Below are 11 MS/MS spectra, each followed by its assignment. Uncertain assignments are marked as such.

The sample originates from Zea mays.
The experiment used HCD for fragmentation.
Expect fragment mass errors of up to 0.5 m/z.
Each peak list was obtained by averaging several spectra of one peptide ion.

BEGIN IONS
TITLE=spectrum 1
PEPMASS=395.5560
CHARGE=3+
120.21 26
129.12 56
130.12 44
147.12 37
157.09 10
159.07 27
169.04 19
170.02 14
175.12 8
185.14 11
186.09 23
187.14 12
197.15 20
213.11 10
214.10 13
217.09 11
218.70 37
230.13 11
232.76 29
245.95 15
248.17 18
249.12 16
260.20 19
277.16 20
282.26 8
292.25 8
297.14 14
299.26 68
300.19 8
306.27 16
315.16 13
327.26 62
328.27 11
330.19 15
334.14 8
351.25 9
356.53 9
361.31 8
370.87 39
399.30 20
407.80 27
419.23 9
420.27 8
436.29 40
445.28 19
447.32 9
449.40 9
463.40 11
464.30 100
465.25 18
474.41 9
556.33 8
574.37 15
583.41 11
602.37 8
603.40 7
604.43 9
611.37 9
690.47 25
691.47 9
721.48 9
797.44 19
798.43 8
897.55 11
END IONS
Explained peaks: 147.12 = y1 | 260.20 = y2 | 445.28 = y4 | 574.37 = y5 | 721.48 = y6 | 361.31 = y6 2+ | 214.10 = b2 | 327.26 = b3 | 464.30 = b4 | 232.76 = b4 2+ | 611.37 = b5 | 306.27 = b5 2+ | 370.87 = b6 2+ | 797.44 = b7 | 399.30 = b7 2+ | 463.40 = b8 2+ | 197.15 = b2-NH3 | 299.26 = a3 | 436.29 = a4 | 129.12 = a1 or y1-H2O | 120.21 = immonium F | 465.25 = b4 13C | 798.43 = b7 13C
Interpretation: RGLHFEGQLK (prob. 99%)

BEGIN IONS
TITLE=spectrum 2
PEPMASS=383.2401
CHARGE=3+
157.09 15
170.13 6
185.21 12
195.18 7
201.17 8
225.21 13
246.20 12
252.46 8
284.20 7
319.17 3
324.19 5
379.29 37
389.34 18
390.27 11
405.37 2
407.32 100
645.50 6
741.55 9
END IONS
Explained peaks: 246.20 = y2 | 741.55 = y7 | 407.32 = b3 | 157.09 = y1-H2O | 389.34 = b3-H2O | 379.29 = a3 | 252.46 = b4 2+ or b2-H2O
Interpretation: RIHPVSVLAR (prob. 90%)

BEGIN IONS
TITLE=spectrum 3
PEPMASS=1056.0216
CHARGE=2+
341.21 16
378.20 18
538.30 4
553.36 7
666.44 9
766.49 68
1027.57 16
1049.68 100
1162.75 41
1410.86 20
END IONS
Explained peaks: 378.20 = y3 | 766.49 = y7 | 1049.68 = y10 | 1162.75 = y11 | 1410.86 = y13
Interpretation: TGAIDNEM[Oxidation]TIVLASISTAC[Carbamidomethyl]K (prob. 90%)

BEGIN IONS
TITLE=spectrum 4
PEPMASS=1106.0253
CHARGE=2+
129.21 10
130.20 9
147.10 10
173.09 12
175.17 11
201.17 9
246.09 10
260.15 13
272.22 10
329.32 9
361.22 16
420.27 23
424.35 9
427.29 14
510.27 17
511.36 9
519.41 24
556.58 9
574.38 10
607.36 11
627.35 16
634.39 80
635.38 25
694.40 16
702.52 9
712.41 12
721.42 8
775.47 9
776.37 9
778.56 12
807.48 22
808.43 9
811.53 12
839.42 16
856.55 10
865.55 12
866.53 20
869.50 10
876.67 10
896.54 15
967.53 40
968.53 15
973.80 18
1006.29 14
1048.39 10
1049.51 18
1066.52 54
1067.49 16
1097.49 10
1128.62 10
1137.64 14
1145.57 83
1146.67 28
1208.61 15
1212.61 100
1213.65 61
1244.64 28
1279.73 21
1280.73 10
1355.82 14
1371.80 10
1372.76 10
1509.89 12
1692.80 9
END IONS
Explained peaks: 147.10 = y1 | 260.15 = y2 | 420.27 = y3 | 519.41 = y4 | 634.39 = y5 | 1145.57 = y9 | 1244.64 = y10 | 1509.89 = y12 | 876.67 = y14 2+ | 1006.29 = y16 2+ | 201.17 = b2 | 361.22 = b3 | 574.38 = b5 | 839.42 = b7 | 967.53 = b8 | 1066.52 = b9 | 1692.80 = b14 | 896.54 = b15 2+ | 129.21 = y1-H2O | 1049.51 = b9-NH3 | 173.09 = a2 | 811.53 = a7 | 1048.39 = y8 or b9-H2O | 635.38 = y5 13C | 968.53 = b8 13C | 1067.49 = b9 13C | 1146.67 = y9 13C
Interpretation: TVC[Carbamidomethyl]VNQHQVPNWNDVC[Carbamidomethyl]LK (prob. 99%)

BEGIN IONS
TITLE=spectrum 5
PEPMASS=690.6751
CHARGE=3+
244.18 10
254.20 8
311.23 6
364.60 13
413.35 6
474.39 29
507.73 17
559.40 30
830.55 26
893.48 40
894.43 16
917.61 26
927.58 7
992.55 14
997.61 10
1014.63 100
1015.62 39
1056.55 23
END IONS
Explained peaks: 559.40 = y5 | 830.55 = y8 | 917.61 = y9 | 1014.63 = y10 | 507.73 = y10 2+ | 474.39 = b4 | 893.48 = b8 | 1056.55 = b9 | 244.18 = y2-NH3 | 997.61 = y10-NH3 | 894.43 = b8 13C | 1015.62 = y10 13C
Interpretation: RLGM[Oxidation]GTNM[Oxidation]YPSSALLGQNK (prob. 90%)

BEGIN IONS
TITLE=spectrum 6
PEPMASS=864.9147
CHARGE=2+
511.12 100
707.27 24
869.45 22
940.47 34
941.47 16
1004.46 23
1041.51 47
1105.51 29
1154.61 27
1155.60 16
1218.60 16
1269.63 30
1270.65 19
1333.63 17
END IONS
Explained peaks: 1004.46 = y9 | 1105.51 = y10 | 1218.60 = y11 | 1333.63 = y12 | 511.12 = b4 | 707.27 = b6-H2O
Interpretation: [Acetyl]-SEHDLTALM[Oxidation]AAQLDR (prob. 90%)

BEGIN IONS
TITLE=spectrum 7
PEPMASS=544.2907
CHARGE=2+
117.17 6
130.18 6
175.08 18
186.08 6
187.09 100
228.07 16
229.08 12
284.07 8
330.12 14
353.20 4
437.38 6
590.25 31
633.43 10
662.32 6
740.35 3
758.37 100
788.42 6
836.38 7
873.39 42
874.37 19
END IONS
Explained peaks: 175.08 = y1 | 590.25 = y6 | 758.37 = y8 | 873.39 = y9 | 437.38 = y9 2+ | 330.12 = b3 | 740.35 = y8-H2O | 187.09 = a2 | 874.37 = y9 13C
Interpretation: TLDPASAVASR (prob. 90%)

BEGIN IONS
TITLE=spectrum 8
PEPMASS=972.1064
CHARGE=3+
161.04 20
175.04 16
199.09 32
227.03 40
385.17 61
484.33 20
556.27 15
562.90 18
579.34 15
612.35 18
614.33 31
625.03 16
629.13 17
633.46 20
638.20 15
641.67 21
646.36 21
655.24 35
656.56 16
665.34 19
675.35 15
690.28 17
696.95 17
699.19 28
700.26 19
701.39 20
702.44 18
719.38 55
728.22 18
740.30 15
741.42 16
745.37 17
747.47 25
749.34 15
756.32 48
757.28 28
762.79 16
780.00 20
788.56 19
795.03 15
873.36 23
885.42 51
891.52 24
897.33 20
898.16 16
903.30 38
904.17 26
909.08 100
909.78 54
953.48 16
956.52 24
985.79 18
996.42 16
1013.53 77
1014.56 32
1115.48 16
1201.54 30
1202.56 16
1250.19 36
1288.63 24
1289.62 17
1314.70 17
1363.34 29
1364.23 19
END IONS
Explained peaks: 175.04 = y1 | 385.17 = y3 | 484.33 = y4 | 612.35 = y5 | 756.32 = y7 | 885.42 = y8 | 956.52 = y9 | 1013.53 = y10 | 1201.54 = y12 | 1288.63 = y13 | 690.28 = y20 3+ | 909.78 = y27 3+ | 745.37 = b8 | 996.42 = y10-NH3 | 728.22 = b8-NH3 | 161.04 = a2 | 757.28 = y7 13C | 1014.56 = y10 13C | 1202.56 = y12 13C | 1289.62 = y13 13C
Interpretation: STPEGGTN[Deamidated]TSHDQGQQSSTGAEGSQVPLR (prob. 45%) or STPEGGTNTSHDQGQQ[Deamidated]SSTGAEGSQVPLR (prob. 35%) or STPEGGTNTSHDQGQ[Deamidated]QSSTGAEGSQVPLR (prob. 10%) or STPEGGTNTSHDQ[Deamidated]GQQSSTGAEGSQVPLR (prob. 5%)

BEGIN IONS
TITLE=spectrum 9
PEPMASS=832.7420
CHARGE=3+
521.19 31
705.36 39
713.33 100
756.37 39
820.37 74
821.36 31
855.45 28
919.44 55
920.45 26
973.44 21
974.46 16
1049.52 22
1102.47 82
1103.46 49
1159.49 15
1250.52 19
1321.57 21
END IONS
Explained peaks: 521.19 = y4 | 705.36 = y6 | 820.37 = y7 | 919.44 = y8 | 713.33 = b6 | 973.44 = b8 | 1102.47 = b9 | 1159.49 = y10-NH3 | 821.36 = y7 13C | 920.45 = y8 13C | 1103.46 = b9 13C
Interpretation: SVFEHLPYEFAQEVDALM[Oxidation]NLK (prob. 90%)

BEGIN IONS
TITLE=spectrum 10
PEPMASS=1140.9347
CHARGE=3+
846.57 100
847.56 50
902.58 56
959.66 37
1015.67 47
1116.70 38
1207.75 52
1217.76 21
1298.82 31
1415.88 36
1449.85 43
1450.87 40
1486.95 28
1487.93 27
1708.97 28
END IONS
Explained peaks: 846.57 = y8 | 959.66 = y9 | 1207.75 = y11 | 1449.85 = y14 | 902.58 = b8 | 1015.67 = b9 | 1116.70 = b10 | 1415.88 = b13 | 1486.95 = b14 | 1298.82 = b12-H2O | 847.56 = y8 13C | 1450.87 = y14 13C | 1487.93 = b14 13C
Interpretation: RFALLADDLTVTVANIEEGGQFTISGAEEILK (prob. 90%)

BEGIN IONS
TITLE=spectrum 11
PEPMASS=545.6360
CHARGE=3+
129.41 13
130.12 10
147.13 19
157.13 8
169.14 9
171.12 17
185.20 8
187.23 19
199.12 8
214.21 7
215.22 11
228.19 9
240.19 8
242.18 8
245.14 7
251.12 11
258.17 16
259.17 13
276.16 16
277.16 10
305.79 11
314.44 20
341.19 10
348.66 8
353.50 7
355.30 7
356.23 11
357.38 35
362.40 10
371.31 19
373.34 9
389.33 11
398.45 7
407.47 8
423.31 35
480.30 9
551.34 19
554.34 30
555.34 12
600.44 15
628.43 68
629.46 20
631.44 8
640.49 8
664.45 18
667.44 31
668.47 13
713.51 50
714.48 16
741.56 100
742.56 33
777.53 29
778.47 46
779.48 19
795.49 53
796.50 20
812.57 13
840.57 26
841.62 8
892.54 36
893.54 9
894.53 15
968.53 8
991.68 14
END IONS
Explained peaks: 147.13 = y1 | 276.16 = y2 | 423.31 = y3 | 554.34 = y4 | 667.44 = y5 | 795.49 = y6 | 398.45 = y6 2+ | 894.53 = y7 | 215.22 = b2 | 628.43 = b5 | 741.56 = b6 | 840.57 = b7 | 968.53 = b8 | 130.12 = y1-NH3 | 362.40 = b6-H2O 2+ | 187.23 = a2 | 600.44 = a5 | 371.31 = b3 or b6 2+ | 555.34 = y4 13C | 629.46 = b5 13C | 668.47 = y5 13C | 742.56 = b6 13C | 796.50 = y6 13C | 841.62 = b7 13C
Interpretation: TLREQLVQLMFEK (prob. 99%)